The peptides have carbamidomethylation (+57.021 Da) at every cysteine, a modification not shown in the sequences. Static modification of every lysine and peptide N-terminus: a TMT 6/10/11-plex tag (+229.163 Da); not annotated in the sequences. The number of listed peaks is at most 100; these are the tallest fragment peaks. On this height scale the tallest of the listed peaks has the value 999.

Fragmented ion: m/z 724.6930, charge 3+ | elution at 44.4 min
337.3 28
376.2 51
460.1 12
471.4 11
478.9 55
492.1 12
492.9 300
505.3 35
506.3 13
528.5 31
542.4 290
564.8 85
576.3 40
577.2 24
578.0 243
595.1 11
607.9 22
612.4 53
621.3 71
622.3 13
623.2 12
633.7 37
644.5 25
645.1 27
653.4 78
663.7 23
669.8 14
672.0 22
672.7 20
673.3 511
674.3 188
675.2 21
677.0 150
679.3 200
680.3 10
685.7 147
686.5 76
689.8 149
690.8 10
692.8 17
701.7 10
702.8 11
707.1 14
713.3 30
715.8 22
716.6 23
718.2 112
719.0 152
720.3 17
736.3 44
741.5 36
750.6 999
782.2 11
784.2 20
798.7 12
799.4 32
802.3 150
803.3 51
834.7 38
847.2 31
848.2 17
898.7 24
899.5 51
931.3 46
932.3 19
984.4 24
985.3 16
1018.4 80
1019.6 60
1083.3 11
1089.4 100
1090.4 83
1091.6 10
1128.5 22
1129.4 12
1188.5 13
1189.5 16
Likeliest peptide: NVCDEHVASEEPAEK, 0.99
Theoretical neutral mass: 2171.0570 Da; Precursor error: +0.1 ppm; Explained intensity: 68%; Backbone bonds with an ion: 11 of 14; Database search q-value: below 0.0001; Stretches of unproven order: N1-D4
Peak annotations: y1+ 376.2; b6++ 492.9; y2+ 505.3; y2+ M+1 506.3; b7++ 542.4; y3+ 576.3; b8++ 578.0; b9++ 621.3; y4+ 673.3; y4+ M+1 674.3; b10-H2O++ or b10-NH3++ 677.0; b10++ 685.7; b4+ 718.2; b11++ 750.6; y5+ 802.3; y5+ M+1 803.3; b5+ 847.2; b5+ M+1 848.2; y6+ 931.3; y6+ M+1 932.3; b6+ 984.4; b6+ M+1 985.3; y7+ 1018.4; y8+ 1089.4; y8+ M+1 1090.4; y9+ 1188.5

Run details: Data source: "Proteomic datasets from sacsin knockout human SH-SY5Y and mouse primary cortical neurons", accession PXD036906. The analysed material came from Mus musculus. Peptides were produced with trypsin as the protease. Fragmented using CID. Fragment masses are of low resolution, good to about 0.5 m/z.